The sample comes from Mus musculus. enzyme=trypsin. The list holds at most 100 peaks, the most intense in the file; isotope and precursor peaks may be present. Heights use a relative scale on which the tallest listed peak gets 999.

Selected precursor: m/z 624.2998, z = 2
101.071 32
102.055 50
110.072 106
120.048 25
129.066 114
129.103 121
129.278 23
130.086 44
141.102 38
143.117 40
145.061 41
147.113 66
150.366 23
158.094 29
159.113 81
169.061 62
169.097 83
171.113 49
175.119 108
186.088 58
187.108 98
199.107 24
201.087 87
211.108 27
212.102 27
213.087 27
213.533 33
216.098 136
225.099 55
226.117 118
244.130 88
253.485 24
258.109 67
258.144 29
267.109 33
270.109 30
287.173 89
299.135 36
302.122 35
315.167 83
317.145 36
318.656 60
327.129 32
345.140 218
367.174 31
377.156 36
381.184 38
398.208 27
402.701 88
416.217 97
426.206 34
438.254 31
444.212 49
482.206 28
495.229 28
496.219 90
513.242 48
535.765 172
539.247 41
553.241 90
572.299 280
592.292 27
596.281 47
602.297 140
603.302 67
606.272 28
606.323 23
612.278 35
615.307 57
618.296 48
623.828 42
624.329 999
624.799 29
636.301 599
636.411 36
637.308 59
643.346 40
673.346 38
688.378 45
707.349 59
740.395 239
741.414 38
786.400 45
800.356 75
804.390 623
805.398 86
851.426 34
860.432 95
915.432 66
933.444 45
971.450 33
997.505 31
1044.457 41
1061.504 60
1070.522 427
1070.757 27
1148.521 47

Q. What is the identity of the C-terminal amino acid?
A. Lysine, written K.

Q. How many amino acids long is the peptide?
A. Its length is 13 residues.

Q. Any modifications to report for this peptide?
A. Reportable modification: yes; oxidation on M11.

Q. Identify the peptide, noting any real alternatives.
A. VSGAEPAPGTM(ox)SK
ID confidence: 99%
Lower-ranked matches: none

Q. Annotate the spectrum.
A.
| m/z | ion |
|---|---|
| 804.390 | y8 |
| 636.301 | y6 |
| 740.395 | y8-CH4SO |
| 345.140 | internal SGAE |
| 216.098 | internal SGA |
| 129.103 | y1-H2O |
| 226.117 | b3-H2O |
| 187.108 | b2 |
| 416.217 | a5 |
| 287.173 | a4 |
| 402.701 | y8^2+ |
| 244.130 | b3 |
| 805.398 | y8 iso1 |
| 169.097 | b2-H2O |
| 315.167 | b4 |
| 159.113 | a2 |
| 258.109 | internal GAE |
| 147.113 | y1 |
| 915.432 | y9-H2O |
| 1061.504 | y11 |
| 318.656 | y6^2+ |
| 707.349 | y7 |
| 637.308 | y6 iso1 |
| 615.307 | precursor-H2O^2+ |
| 102.055 | imm E |
| 444.212 | b5 |
| 618.296 | y6-H2O |
| 1148.521 | y12 |
| 786.400 | y8-H2O |
| 933.444 | y9 |
| 130.086 | y1-NH3 |
| 1044.457 | y11-NH3 |
| 539.247 | y5 |
| 643.346 | y7-CH4SO |
| 381.184 | y3 |
| 426.206 | b5-H2O |
| 997.505 | y11-CH4SO |

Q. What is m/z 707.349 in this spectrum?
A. The ion observed at m/z 707.349 is y7. It represents the last 7 residues (APGTMSK), charge 1+.

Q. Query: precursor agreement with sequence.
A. The m/z should be 624.3005 in theory, so the error is -1.0 ppm.